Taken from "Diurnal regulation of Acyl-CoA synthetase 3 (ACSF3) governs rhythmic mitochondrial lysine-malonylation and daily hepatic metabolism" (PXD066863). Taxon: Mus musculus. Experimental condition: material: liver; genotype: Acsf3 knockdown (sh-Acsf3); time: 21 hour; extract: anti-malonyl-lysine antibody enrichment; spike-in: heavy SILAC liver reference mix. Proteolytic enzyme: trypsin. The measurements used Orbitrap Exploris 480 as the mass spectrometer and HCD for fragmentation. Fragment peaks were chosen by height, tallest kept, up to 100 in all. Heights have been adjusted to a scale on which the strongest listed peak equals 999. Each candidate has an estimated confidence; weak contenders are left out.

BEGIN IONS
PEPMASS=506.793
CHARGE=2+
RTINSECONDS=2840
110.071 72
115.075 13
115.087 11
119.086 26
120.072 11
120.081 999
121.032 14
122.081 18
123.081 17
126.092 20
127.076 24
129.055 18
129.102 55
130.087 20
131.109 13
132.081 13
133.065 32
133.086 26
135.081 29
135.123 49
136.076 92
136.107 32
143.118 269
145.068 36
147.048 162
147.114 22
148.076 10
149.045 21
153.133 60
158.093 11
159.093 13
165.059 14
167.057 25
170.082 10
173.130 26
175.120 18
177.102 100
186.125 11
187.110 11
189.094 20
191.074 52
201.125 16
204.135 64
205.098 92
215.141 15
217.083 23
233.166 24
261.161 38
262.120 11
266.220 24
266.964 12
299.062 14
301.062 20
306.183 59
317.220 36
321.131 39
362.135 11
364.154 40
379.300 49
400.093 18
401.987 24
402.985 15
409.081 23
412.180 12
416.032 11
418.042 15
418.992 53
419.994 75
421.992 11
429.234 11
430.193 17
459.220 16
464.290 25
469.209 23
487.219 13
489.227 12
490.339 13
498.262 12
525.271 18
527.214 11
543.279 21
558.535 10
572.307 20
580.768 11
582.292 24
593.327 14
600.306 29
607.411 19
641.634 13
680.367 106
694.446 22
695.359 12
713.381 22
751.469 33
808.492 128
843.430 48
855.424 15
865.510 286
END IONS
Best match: FGGGSVELLK(+6)
Posterior probability: 99%
Also possible: nothing close
Modifications: a heavy SILAC label on K10 | Molecular formula: C40[13C]6H75N11O14 | Calculated mass: 1011.5696 Da | Backbone bonds with an ion: 8 of 9 | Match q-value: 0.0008 | Protein match: Trifunctional enzyme subunit alpha, mitochondrial (Hadha, Q8BMS1) | Location: 611-620 | Organism: Mus musculus | Residues whose order the peaks leave open: V6-E7
Peak annotations:
m/z 120.081: F immonium
m/z 135.123: y1-H2O
m/z 136.107: y1-NH3
m/z 153.133: y1
m/z 177.102: a2
m/z 187.110: int SV
m/z 205.098: b2
m/z 262.120: b3
m/z 266.220: y2
m/z 379.300: y3
m/z 429.234: int SVEL
m/z 490.339: y4-H2O
m/z 607.411: y5
m/z 694.446: y6
m/z 751.469: y7
m/z 808.492: y8
m/z 865.510: y9